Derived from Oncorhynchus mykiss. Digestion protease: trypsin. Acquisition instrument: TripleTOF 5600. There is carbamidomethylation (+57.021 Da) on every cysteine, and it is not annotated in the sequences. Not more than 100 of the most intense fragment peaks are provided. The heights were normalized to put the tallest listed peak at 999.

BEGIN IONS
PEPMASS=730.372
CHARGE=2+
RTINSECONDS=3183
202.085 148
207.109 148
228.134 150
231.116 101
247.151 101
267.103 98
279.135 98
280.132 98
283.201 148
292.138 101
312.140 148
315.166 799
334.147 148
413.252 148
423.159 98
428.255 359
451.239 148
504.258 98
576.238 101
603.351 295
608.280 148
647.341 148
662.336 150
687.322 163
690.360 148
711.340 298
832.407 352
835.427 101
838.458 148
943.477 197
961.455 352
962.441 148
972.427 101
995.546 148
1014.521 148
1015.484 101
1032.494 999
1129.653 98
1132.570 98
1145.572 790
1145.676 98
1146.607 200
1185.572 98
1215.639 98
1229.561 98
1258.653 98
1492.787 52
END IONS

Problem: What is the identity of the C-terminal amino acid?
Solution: R, arginine.

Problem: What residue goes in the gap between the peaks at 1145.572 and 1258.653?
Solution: Subtraction gives 113.081, which matches the residue mass of leucine or isoleucine (L/I) (113.084).

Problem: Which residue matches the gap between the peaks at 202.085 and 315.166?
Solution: A residue mass of 113.084, that of leucine or isoleucine (L/I), matches the observed gap of 113.081.

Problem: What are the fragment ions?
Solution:
m/z 603.351: y5
m/z 832.407: y7
m/z 961.455: y8
m/z 1032.494: y9
m/z 1145.572: y10
m/z 1258.653: y11
m/z 202.085: b2
m/z 315.166: b3
m/z 428.255: b4
m/z 1015.484: y9-NH3

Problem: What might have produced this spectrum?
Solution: NSLLAENDVLTDR - very high

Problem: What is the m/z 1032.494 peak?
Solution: It is y9 at m/z 1032.494: the last 9 residues (AENDVLTDR), charge 1+.